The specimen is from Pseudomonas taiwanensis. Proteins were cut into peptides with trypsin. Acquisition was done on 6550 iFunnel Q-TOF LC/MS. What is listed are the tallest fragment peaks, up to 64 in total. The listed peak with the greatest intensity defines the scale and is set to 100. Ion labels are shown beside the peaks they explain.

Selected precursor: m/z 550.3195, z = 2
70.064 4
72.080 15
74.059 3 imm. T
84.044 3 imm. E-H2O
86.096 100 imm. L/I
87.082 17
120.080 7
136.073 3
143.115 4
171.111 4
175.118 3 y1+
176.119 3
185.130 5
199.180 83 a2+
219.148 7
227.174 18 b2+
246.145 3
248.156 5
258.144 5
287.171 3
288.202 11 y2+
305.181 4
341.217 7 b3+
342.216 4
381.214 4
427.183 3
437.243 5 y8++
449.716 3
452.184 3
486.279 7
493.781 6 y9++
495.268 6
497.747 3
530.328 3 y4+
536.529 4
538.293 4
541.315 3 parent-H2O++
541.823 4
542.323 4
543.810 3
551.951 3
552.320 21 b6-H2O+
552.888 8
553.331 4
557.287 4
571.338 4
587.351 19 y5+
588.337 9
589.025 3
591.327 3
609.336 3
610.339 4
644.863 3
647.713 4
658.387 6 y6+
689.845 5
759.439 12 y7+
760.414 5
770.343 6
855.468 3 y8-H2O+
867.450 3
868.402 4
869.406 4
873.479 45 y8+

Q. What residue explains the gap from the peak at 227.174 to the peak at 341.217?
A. The step is 114.043; asparagine (N) has residue mass 114.043 and matches it.

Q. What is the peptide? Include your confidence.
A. IINTAGEILR
Probability correct: 90%

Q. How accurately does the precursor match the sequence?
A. Theoretical m/z 550.3271; mass error -13.9 ppm.

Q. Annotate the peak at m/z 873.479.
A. The ion y8+ gives the peak at m/z 873.479; it corresponds to the last 8 residues (NTAGEILR), charge 1+.

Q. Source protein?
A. HTH-type transcriptional regulator CysB (cysB, A0A7L9GA89), residues 66 to 75.